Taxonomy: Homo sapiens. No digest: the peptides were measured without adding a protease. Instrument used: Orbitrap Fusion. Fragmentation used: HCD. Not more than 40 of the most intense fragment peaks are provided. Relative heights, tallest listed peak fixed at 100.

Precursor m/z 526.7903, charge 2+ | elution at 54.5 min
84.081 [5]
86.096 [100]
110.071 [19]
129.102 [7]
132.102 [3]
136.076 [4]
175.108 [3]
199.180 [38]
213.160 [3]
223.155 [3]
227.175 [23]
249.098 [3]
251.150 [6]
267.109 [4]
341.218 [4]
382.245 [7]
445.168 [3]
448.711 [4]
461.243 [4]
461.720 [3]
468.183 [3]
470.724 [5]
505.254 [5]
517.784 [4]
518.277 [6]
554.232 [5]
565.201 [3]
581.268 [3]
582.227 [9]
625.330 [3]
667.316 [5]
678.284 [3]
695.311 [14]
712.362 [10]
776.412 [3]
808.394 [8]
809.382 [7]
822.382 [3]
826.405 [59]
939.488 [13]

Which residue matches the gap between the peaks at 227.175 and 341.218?
With a residue mass of 114.043, asparagine (N) matches the gap of 114.043.

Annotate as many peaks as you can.
ion	m/z
immonium L/I	86.096
y7	826.405
a2	199.180
b2	227.175
immonium H	110.071
y8	939.488
y6	712.362
b7	808.394
y3	382.245
y7-NH3	809.382
int HL	251.150
precursor-NH3++	518.277
precursor-H2O++	517.784
b8++	461.243
b3	341.218
int EH	267.109
int HL-CO	223.155
int SNEH	468.183
y1	132.102
int EH-H2O	249.098
y5	625.330
int NSNE	445.168

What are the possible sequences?
ILNSNEHLL (0.99)

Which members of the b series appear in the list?
b2, b3, b7 and b8.